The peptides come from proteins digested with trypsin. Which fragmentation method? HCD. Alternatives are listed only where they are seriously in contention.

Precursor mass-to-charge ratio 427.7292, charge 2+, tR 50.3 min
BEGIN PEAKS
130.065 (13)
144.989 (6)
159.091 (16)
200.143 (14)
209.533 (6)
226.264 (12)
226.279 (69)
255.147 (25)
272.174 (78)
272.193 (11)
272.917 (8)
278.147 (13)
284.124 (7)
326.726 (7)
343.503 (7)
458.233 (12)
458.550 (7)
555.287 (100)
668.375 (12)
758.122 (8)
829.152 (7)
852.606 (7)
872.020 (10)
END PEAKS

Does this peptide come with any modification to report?
No, there is none to report.

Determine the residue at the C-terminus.
Arginine [R].

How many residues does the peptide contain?
Number of residues: 7.

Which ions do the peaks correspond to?
272.174,y2
458.233,y4
555.287,y5
278.147,y5(2+)
668.375,y6
255.147,y2-NH3
284.124,int. PGE
159.091,W immonium

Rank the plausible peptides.
WLPGEPR
Estimated confidence: 0.99